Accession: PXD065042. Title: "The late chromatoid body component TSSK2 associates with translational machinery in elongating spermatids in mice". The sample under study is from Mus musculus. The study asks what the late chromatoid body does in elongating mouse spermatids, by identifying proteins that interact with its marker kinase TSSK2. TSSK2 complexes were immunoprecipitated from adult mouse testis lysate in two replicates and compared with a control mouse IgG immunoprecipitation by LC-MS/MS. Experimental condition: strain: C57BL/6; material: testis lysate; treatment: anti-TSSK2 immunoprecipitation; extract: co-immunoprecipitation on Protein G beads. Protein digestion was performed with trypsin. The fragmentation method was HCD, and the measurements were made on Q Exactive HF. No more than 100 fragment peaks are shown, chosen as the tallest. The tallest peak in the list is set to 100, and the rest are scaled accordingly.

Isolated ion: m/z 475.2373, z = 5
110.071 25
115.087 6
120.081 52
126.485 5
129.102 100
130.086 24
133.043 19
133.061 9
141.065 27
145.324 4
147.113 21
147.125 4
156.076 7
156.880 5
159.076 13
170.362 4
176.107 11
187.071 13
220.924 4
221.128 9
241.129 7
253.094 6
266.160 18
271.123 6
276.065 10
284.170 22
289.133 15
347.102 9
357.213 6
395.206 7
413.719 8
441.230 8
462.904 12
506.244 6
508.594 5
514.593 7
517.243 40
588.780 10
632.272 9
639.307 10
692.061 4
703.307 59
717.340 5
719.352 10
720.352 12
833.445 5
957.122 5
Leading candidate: ADC(+57.02)KLDTRPGSRPEHRPDHK (very likely, 90%)
Calculated mass: 2371.1564 Da
Mass error: -2.6 ppm
Share of listed intensity explained: 58%
Cleavages seen: 6 of 19
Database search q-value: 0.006
From protein: Testis-specific serine/threonine-protein kinase 2 (Tssk2, O54863)
Location: 295-314
Taxon: Mus musculus
Residues the ladder does not order: A1-D2, K4-D6, T7-E14, H15-D18
Peak assignments:
110.071: imm H
129.102: y_1-H2O
130.086: y_1-NH3
133.043: imm C(cam)
147.113: y_1
159.076: a_2
187.071: b_2
266.160: y_2-H2O
284.170: y_2
347.102: b_3
357.213: internal-KLD
395.206: y_6++
506.244: internal-HRPD
517.243: internal-DC(+57.02)KL
703.307: b_6
719.352: b_13-NH3++